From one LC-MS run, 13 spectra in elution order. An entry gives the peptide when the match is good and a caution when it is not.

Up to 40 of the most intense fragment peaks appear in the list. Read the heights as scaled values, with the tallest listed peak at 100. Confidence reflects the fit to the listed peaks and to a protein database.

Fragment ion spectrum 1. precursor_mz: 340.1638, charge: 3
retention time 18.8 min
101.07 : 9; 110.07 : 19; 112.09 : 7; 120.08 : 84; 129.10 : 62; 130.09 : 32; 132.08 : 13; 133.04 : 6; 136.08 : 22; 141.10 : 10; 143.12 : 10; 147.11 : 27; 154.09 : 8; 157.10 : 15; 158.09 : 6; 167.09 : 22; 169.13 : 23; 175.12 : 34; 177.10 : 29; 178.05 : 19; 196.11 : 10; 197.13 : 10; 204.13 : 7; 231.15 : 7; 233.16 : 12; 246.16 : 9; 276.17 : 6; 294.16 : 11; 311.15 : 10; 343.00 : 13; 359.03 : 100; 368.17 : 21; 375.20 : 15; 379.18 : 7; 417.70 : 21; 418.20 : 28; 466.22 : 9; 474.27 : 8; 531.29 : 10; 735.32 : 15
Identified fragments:
147.11: y1 +K
735.32: y5
368.17: y5^2
417.70: y6^2 +V
466.22: y7^2 +P
311.15: y7^3
129.10: y1-18
130.09: y1-17
276.17: y2-18
157.10: a2
110.07: imm H
120.08: imm F
133.04: imm C(cam)
Peptide call: SPVH[Carbamidomethyl]C[Carbamidomethyl]SFK [medium, 75%]; alternatively none of these [very low, 25%]

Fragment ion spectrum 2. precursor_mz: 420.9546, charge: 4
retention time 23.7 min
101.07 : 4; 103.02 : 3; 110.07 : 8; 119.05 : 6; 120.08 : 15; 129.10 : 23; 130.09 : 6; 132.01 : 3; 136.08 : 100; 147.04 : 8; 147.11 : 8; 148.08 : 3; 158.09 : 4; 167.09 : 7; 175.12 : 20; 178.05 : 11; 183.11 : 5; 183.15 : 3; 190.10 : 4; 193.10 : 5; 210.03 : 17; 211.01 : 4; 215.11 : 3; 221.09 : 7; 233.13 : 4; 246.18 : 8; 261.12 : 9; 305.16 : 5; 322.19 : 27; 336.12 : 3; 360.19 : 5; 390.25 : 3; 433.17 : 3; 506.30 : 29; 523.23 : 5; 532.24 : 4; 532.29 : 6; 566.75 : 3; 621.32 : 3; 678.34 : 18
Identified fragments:
175.12: y1 +R
322.19: y2 +F
523.23: b8^2
566.75: b9^2 +S
158.09: y1-17
305.16: y2-17
532.29: y4-17
101.07: imm Q
110.07: imm H
120.08: imm F
136.08: imm Y
Peptide call: KVEYH[Carbamidomethyl]ESDSQVFR [very low, 25%]; alternatively none of these [medium, 75%]

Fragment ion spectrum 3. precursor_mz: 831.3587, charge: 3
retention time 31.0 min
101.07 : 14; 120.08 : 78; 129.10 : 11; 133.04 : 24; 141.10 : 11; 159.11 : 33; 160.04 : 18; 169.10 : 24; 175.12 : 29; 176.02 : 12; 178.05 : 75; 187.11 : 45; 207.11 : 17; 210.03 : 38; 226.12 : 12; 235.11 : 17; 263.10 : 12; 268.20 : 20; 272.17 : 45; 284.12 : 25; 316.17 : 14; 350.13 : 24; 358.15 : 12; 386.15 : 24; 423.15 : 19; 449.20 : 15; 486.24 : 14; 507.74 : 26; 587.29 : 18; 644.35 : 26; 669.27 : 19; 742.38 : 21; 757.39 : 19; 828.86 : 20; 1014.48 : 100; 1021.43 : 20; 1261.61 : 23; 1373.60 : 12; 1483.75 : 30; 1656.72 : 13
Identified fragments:
175.12: y1 +R
486.24: y4 +SSH
587.29: y5 +T
757.39: y7 +GL
1014.48: y9 +PC[Carbamidomethyl]
507.74: y9^2
1373.60: y12 +AC[Carbamidomethyl]Q
1656.72: y15 +PAD
828.86: y15^2
1021.43: y19^2
187.11: b2 +VS
449.20: b4 +FD
169.10: b2-18
316.17: b3-18
159.11: a2
207.11: SF-28 internal
226.12: QP internal
235.11: SF internal
263.10: FD internal
284.12: DPA internal
350.13: SFD internal
386.15: C[Carbamidomethyl]QP internal
101.07: imm Q
120.08: imm F
133.04: imm C(cam)
Peptide call: VSFDPAGC[Carbamidomethyl]PADAC[Carbamidomethyl]QPC[Carbamidomethyl]GLTSSHR at M+2 [fairly high, 90%]
PTMs: carbamidomethylation on C8, carbamidomethylation on C13 and carbamidomethylation on C16 | Molecular formula: C101H156N32O36S3

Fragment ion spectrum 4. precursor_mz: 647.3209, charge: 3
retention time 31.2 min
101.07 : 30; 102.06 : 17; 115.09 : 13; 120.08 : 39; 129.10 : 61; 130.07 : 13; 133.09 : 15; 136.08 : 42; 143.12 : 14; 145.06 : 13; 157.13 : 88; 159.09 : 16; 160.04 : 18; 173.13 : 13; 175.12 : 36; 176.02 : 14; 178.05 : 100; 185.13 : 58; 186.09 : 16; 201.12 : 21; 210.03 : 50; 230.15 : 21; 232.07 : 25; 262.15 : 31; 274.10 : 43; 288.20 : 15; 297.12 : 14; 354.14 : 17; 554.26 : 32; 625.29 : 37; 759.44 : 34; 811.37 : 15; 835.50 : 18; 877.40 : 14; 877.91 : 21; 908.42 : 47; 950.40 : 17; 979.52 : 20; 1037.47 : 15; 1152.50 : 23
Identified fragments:
175.12: y1 +R
262.15: y2 +S
554.26: y4 +YE
625.29: y5 +A
811.37: y6 +W
908.42: y7 +P
1037.47: y8 +E
1152.50: y9 +D
877.40: y15^2
185.13: b2 +LA
157.13: a2
274.10: SGE internal
102.06: imm E
136.08: imm Y
159.09: imm W
877.91: y15^2+i
Peptide call: LASGEVTKDEPWAYESR at M+2 [fairly high, 90%]
PTMs: none | Molecular formula: C85H128N22O30

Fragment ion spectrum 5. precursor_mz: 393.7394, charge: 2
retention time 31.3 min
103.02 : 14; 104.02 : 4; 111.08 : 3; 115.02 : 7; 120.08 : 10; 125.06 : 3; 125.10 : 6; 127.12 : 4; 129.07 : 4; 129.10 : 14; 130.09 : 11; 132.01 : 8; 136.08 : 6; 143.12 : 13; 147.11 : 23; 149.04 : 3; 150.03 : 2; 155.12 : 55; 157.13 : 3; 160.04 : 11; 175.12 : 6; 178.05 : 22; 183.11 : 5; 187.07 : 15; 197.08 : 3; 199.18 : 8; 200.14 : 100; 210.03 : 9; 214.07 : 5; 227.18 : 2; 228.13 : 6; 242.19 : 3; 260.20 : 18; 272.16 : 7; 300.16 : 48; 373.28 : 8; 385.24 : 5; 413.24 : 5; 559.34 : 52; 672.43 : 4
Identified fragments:
147.11: y1 +K
260.20: y2 +I
373.28: y3 +L
559.34: y5 +GE
672.43: y6 +I
228.13: b2 +[Carbamidomethyl]-GI
129.10: y1-18
130.09: y1-17
242.19: y2-18
200.14: a2
187.07: GE internal
199.18: LI-28 internal
227.18: LI internal
300.16: IGE internal
413.24: IGEL internal
Peptide call: [Carbamidomethyl]-GIGELIK [low, 55%]; alternatively VQGEIIK [very low, 20%]; alternatively NIADIIK [very low, 10%]; alternatively none of these [very low, 15%]
The fragments do not clearly separate these candidates.

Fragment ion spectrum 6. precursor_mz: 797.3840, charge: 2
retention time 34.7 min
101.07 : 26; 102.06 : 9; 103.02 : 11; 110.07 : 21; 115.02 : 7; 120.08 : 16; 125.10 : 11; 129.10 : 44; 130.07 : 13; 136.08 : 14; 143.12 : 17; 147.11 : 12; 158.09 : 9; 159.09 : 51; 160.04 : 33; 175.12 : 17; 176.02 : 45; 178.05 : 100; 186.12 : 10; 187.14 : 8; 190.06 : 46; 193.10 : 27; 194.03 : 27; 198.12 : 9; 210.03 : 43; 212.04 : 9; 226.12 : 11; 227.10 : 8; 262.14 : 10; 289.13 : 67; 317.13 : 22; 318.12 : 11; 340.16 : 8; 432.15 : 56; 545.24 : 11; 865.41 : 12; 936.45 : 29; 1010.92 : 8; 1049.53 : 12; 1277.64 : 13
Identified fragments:
147.11: y1 +K
865.41: y7
936.45: y8 +A
1049.53: y9 +I
1277.64: y11 +DL
317.13: b2 +[Carbamidomethyl]-C[Carbamidomethyl]V
432.15: b3 +D
545.24: b4 +L
129.10: y1-18
190.06: a1
289.13: a2
102.06: imm E
Peptide call: [Carbamidomethyl]-C[Carbamidomethyl]VDLIATNTC[Carbamidomethyl]LEK [medium, 65%]; alternatively none of these [very low, 35%]

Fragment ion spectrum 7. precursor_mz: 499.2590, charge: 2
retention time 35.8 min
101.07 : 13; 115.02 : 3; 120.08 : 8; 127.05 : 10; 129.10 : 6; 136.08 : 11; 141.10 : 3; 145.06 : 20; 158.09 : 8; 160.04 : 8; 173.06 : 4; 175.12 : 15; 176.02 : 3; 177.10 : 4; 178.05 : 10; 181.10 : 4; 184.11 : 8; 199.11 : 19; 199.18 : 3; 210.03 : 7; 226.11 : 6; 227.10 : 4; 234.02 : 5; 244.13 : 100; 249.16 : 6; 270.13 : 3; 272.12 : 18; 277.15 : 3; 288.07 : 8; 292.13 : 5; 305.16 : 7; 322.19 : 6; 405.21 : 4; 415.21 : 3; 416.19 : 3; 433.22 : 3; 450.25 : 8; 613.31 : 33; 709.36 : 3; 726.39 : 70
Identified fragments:
175.12: y1 +R
322.19: y2 +F
450.25: y3 +Q
613.31: y4 +Y
726.39: y5 +L
173.06: b1 +[Carbamidomethyl]-D
272.12: b2 +V
158.09: y1-17
305.16: y2-17
433.22: y3-17
709.36: y5-17
145.06: a1
244.13: a2
249.16: LY-28 internal
277.15: LY internal
292.13: YQ internal
405.21: LYQ internal
101.07: imm Q
120.08: imm F
136.08: imm Y
Peptide call: [Carbamidomethyl]-DVLYQFR [fairly high, 85%]; alternatively D[Carbamidomethyl]VLYQFR [very low, 5%]
The doubt is over which residue is modified.
PTMs: carbamidomethylation on the N-terminus | Molecular formula: C46H68N12O13

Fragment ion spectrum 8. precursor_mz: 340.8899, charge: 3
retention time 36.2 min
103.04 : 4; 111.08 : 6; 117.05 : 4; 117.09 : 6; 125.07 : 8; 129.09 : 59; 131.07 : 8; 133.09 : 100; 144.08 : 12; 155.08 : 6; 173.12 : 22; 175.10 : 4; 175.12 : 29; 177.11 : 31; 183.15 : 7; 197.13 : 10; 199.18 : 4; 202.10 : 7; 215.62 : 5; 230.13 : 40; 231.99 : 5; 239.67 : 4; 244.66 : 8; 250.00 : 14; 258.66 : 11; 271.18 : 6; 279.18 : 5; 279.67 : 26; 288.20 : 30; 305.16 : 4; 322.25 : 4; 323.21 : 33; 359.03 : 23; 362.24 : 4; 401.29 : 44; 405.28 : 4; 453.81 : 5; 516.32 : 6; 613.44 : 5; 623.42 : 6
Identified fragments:
175.12: y1 +R
288.20: y2 +L
323.21: y5^2 +LLM
244.66: b4^2
271.18: y2-17
Peptide call: VKFLLMLR at M+1 [low, 55%]; alternatively LPPAQLLIR [very low, 10%]; alternatively none of these [very low, 35%]
The fragments do not clearly separate these candidates.

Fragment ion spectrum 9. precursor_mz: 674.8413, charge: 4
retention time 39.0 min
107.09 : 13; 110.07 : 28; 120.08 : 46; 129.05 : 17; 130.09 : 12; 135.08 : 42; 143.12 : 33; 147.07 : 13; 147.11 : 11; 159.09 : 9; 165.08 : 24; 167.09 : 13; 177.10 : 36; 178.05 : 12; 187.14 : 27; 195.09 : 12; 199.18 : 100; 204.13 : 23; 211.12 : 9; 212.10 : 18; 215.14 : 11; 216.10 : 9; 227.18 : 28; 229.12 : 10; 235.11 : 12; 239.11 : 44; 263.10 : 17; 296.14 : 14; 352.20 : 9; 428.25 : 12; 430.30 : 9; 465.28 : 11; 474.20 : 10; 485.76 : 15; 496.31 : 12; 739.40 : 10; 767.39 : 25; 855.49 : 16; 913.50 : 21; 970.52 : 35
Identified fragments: nothing assigned
Peptide call: none found

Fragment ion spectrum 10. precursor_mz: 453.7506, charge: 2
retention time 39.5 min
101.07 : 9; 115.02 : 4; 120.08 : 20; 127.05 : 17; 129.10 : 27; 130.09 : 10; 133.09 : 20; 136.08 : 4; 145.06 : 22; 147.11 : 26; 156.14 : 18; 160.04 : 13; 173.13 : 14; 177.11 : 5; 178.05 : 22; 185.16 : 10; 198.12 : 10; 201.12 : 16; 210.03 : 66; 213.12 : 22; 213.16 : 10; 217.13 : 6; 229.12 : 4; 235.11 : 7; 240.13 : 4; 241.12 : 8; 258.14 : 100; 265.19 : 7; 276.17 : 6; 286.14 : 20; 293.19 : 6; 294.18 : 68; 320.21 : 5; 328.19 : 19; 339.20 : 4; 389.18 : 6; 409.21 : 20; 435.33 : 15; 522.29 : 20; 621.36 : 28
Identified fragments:
147.11: y1 +K
294.18: y2 +F
409.21: y3 +D
522.29: y4 +L
621.36: y5 +V
286.14: b2 +[Carbamidomethyl]-DL
129.10: y1-18
130.09: y1-17
276.17: y2-18
145.06: a1
258.14: a2
185.16: LV-28 internal
201.12: LD-28 internal
213.16: LV internal
229.12: LD internal
328.19: VLD internal
120.08: imm F
Peptide call: [Carbamidomethyl]-DLVLDFK [medium, 70%]; alternatively none of these [very low, 30%]

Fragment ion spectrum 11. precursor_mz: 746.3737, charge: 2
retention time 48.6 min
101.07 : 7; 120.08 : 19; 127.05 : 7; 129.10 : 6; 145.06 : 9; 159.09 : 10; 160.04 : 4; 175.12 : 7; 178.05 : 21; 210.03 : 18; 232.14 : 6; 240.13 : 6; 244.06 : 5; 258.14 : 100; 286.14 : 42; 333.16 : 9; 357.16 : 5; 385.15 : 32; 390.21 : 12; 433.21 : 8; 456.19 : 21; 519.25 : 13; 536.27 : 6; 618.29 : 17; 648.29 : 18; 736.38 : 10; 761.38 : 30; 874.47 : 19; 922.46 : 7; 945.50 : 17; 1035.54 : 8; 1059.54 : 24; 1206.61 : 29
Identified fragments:
175.12: y1 +R
232.14: y2 +G
390.21: y4 +SA
519.25: y5 +E
648.29: y6 +E
761.38: y7 +L
874.47: y8 +L
945.50: y9 +A
1059.54: y10 +N
1206.61: y11 +F
286.14: b2 +[Carbamidomethyl]-DL
433.21: b3 +F
618.29: b5 +NA
145.06: a1
258.14: a2
333.16: FNA internal
120.08: imm F
Peptide call: [Carbamidomethyl]-DLFNALLEESAGR [medium, 70%]; alternatively none of these [very low, 30%]

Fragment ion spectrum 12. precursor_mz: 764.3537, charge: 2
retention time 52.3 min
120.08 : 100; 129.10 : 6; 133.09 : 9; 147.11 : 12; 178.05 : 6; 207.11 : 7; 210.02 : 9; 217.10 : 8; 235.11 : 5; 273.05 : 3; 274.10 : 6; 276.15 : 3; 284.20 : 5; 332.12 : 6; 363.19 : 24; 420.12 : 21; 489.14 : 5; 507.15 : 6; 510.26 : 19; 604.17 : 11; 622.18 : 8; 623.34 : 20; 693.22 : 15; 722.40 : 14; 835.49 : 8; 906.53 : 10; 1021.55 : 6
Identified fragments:
147.11: y1 +K
276.15: y2 +E
363.19: y3 +S
510.26: y4 +F
623.34: y5 +L
722.40: y6 +V
835.49: y7 +L
906.53: y8 +A
1021.55: y9 +D
273.05: b2 +C[Pyro-carbamidomethyl]E
420.12: b3 +F
507.15: b4 +S
622.18: b5 +D
693.22: b6 +A
129.10: y1-18
489.14: b4-18
604.17: b5-18
207.11: FS-28 internal
217.10: FS-18 internal
235.11: FS internal
274.10: SDA internal
284.20: ALV internal
120.08: imm F
Peptide call: C[Pyro-carbamidomethyl]EFSDALVLFSEK [medium, 75%]; alternatively none of these [very low, 25%]

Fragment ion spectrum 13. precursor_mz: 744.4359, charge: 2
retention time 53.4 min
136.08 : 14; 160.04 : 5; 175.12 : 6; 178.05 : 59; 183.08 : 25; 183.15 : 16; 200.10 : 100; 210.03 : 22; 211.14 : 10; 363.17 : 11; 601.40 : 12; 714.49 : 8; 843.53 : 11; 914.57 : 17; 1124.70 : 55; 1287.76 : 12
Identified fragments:
175.12: y1 +R
601.40: y5
714.49: y6 +L
843.53: y7 +E
914.57: y8 +A
1124.70: y10 +PL
1287.76: y11 +Y
200.10: b2 +AQ
363.17: b3 +Y
183.08: b2-17
183.15: PL-28 internal
211.14: PL internal
136.08: imm Y
Peptide call: AQYPLAELVTLLR at M+1 [high, 99%]
PTMs: none | Molecular formula: C69H115N17O19

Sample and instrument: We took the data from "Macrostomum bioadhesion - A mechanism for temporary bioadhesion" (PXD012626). The biological material was derived from Macrostomum lignano. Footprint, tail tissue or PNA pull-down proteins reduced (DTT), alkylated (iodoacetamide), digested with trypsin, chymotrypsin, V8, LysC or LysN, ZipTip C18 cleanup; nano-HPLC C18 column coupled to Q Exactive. For digestion, trypsin was used. The spectra come from Q Exactive, and fragmentation was by HCD.